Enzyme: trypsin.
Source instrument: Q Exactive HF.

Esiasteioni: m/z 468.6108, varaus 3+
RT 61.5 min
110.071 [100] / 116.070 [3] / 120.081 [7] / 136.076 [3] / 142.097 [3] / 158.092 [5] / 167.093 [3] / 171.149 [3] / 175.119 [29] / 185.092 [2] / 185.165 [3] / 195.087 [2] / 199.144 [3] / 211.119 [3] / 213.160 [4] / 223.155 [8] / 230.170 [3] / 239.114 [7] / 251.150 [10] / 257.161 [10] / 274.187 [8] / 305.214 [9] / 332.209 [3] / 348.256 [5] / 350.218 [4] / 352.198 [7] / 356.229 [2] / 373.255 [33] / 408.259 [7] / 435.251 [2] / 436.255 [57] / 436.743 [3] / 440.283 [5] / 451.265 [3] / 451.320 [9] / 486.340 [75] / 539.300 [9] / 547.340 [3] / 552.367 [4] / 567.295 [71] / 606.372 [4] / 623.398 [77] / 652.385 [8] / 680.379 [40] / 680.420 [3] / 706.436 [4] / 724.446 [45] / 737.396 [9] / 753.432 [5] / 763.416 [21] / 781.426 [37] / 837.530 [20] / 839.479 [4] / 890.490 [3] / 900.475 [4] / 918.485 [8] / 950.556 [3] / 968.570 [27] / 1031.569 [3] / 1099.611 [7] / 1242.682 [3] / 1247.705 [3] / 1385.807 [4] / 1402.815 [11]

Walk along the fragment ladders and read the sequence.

Precursor m/z 468.6108 at 3+ works out to 1402.811 Da neutral mass.

We read the y series from the C-terminus, starting from water plus a proton (19.018):
y1 175.119: +156.101 = R
y2 274.187: +99.068 = V
y3 373.255: +99.068 = V
y4 486.340: +113.085 = L/I
y5 623.398: +137.058 = H
y6 724.446: +101.048 = T
y7 837.530: +113.084 = L/I
y8 968.570: +131.040 = M
Subtracting the last y ion from MH+: 435.25 = M with the terminal +304.21

b series read N-terminus first; origin at a proton (1.007):
b1 436.255: +435.248 = M with the terminal +304.21
b2 567.295: +131.040 = M
b3 680.379: +113.084 = L/I
b4 781.426: +101.047 = T
b5 918.485: +137.059 = H
b6 1031.569: +113.084 = L/I
From the last b ion up to MH+ less water: 354.24 = a gap, not read here

Matched peptide: (tmtpro)-MMLTHLVVR. Calculated mass: 1402.811 Da. These steps cannot tell L from I.

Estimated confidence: almost certain
Fragment ions:
110.071: immonium H
158.092: y(1)-NH3+
171.149: internal VV-CO
175.119: y(1)+
185.165: internal LV-CO
199.144: internal VV
211.119: internal TH-CO
213.160: internal LV
223.155: internal HL-CO
239.114: internal TH
251.150: internal HL
257.161: y(2)-NH3+
274.187: y(2)+
305.214: tag ion
350.218: internal HLV
352.198: internal LTH
356.229: y(3)-NH3+
373.255: y(3)+
408.259: a(1)+
436.255: b(1)+
451.265: internal THLV
486.340: y(4)+
539.300: a(2)+
567.295: b(2)+
606.372: y(5)-NH3+
623.398: y(5)+
652.385: a(3)+
680.379: b(3)+
706.436: y(6)-H2O+
724.446: y(6)+
753.432: a(4)+
763.416: b(4)-H2O+
781.426: b(4)+
837.530: y(7)+
890.490: a(5)+
900.475: b(5)-H2O+
918.485: b(5)+
950.556: y(8)-H2O+
968.570: y(8)+
1031.569: b(6)+